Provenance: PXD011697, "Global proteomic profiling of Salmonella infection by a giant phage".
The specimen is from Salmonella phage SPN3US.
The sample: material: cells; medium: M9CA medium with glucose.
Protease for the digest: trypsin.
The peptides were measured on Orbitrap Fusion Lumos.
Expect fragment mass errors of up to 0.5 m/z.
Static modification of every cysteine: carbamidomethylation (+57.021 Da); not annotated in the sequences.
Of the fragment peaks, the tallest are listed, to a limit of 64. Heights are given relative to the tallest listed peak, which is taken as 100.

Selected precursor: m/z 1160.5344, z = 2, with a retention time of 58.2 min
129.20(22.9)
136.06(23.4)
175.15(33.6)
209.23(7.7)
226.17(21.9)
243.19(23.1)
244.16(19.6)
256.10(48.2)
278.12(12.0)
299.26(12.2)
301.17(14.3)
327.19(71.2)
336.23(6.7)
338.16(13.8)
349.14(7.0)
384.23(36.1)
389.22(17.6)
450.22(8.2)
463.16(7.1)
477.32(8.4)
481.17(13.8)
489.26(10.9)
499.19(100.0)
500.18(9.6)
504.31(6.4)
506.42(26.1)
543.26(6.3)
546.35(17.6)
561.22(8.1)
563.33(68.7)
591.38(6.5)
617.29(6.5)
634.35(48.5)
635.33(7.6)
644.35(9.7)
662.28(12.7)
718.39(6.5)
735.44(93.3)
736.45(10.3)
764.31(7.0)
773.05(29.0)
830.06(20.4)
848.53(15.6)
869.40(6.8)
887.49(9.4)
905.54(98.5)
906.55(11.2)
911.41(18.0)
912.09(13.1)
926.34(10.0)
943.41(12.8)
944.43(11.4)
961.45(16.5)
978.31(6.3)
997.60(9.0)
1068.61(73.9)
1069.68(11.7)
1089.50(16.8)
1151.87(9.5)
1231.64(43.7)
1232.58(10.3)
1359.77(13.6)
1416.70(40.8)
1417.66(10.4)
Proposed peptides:
#1 TN(-17.03)GAGDYNKGQYYGITAGPAYR (0.70)
Precursor neutral mass: 2319.054 Da
What each peak is: {"136.06": "imm Y", "175.15": "y1", "256.10": "b3", "299.26": "a4", "327.19": "b4", "338.16": "y2", "384.23": "b5", "481.17": "b6-H2O", "489.26": "y4-NH3", "499.19": "b6", "500.18": "b6 iso1", "506.42": "y4", "546.35": "y5-NH3", "563.33": "y5", "617.29": "y6-NH3", "634.35": "y6", "635.33": "y6 iso1", "644.35": "b7-H2O", "662.28": "b7", "718.39": "y7-NH3", "735.44": "y7", "736.45": "y7 iso1", "773.05": "y14++", "830.06": "y15++", "848.53": "y8", "887.49": "y9-H2O or b9-NH3", "905.54": "y9", "906.55": "y9 iso1", "911.41": "y16++", "943.41": "b10-H2O", "961.45": "b10", "997.60": "y18++", "1068.61": "y10", "1069.68": "y10 iso1", "1089.50": "b11", "1151.87": "prec-H2O++", "1231.64": "y11", "1232.58": "y11 iso1", "1359.77": "y12", "1416.70": "y13", "1417.66": "y13 iso1"}